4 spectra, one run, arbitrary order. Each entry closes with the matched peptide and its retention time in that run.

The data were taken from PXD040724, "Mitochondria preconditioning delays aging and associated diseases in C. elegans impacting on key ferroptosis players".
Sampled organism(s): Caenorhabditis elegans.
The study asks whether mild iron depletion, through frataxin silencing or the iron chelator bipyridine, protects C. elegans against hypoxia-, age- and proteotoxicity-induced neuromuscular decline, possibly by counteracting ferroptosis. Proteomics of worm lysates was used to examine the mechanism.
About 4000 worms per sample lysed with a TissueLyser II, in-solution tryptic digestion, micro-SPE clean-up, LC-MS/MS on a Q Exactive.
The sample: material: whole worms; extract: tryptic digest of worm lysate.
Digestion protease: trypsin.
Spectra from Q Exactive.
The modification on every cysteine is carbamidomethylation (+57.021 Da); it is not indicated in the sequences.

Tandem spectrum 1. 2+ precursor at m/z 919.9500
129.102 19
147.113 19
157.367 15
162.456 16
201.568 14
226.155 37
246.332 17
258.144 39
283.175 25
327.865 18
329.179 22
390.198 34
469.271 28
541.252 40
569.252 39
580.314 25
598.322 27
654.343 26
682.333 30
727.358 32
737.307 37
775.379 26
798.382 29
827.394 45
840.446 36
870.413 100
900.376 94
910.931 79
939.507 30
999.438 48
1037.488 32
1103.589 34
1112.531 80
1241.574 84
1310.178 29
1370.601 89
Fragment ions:
147.113	y1 +K
390.198	y3 +NE
737.307	y6 +SME
900.376	y7 +Y
999.438	y8 +V
1112.531	y9 +I
1241.574	y10 +E
1370.601	y11 +E
798.382	y13++ +PK
870.413	y15++ +SG
469.271	b5
598.322	b6 +E
727.358	b7 +E
840.446	b8 +I
939.507	b9 +V
129.102	y1-H2O
258.144	y2-H2O
580.314	b6-H2O
910.931	p-H2O++
226.155	PK internal
283.175	GPK internal
Candidates:
1. VSGPKEEIVYSMENEK (99%)
Elution time: 66.0 minutes

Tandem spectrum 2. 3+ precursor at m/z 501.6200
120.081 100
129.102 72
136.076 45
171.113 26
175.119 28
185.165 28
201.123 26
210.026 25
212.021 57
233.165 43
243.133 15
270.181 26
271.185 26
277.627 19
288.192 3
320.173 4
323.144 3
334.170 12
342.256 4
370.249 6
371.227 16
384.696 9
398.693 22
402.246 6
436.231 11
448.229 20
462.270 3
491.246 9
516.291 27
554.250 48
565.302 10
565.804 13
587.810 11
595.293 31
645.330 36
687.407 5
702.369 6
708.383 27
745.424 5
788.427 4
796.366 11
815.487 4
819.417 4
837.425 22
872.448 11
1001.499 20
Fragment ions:
175.119	y1 +R
402.246	y3 +LN
516.291	y4 +N
645.330	y5 +E
1001.499	y8 +ENL
565.302	y9++ +K
745.424	b6
233.165	a2
371.227	LKE internal
120.081	imm F
565.804	y9++ 13C
Candidates:
1. FLLKENLENLNR (90%)
Probable second peptide in the scan: MREHLELFWSR, charge 3, m/z 501.92; its peaks: y3 448.229, b4 554.250, y5 708.383, y6 837.425
Elution time: 83.7 minutes

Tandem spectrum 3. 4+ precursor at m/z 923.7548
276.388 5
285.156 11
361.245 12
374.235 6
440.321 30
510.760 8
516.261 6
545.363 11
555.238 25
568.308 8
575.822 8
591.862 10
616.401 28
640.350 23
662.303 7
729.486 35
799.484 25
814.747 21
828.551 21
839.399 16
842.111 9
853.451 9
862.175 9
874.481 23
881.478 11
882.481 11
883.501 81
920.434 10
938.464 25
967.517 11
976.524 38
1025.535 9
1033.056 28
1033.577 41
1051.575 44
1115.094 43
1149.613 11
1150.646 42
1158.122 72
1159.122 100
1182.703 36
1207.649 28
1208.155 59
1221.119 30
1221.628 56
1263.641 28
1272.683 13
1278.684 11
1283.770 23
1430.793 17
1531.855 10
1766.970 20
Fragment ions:
361.245	y3 +LTK
545.363	y5 +AL
616.401	y6 +A
729.486	y7 +L
828.551	y8 +V
1182.703	y11 +PEQ
591.862	y11++
1283.770	y12 +T
1531.855	y14 +TF
883.501	y16++ +PH
976.524	y18++ +GE
1033.056	y19++ +L
1158.122	y21++ +SY
1207.649	y22++ +V
440.321	b4
881.478	b8
1051.575	b10 +IG
1150.646	b11 +V
575.822	b11++
1278.684	b12 +Q
874.481	y16-H2O++
967.517	y18-H2O++
1149.613	y21-NH3++
1033.577	b10-H2O
285.156	GVQ internal
555.238	PNDDI internal
882.481	b8 13C
1208.155	y22++ 13C
Candidates:
1. VVKLPNDDIGVQVSYLGEPHTFTPEQVLAALLTK (99%)
Elution time: 181.8 minutes

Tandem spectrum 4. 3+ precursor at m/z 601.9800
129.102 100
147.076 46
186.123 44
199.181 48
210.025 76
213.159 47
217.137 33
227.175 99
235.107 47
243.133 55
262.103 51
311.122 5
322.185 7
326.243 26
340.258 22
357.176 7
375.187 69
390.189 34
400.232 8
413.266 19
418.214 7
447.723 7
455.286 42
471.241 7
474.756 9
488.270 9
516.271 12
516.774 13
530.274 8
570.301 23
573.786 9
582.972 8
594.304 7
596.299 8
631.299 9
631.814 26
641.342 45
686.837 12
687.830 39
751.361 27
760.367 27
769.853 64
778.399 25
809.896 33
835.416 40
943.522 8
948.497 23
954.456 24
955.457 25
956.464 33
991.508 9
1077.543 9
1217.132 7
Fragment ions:
322.185	y2 +FR
570.301	y4 +FT
641.342	y5 +A
778.399	y6 +H
835.416	y7 +G
418.214	y7++
948.497	y8 +L
474.756	y8++
631.814	y11++ +GEQ
760.367	y13++ +EQ
809.896	y14++ +V
582.972	y15+++ +K
186.123	b2 +GK
530.274	y9-NH3++
594.304	y10-H2O++
686.837	y12-H2O++
751.361	y13-H2O++
573.786	b11-NH3++
596.299	p-NH3+++
357.176	VEQ internal
Candidates:
1. GKVEQGEQLGHAFTFR (90%)
Elution time: 62.1 minutes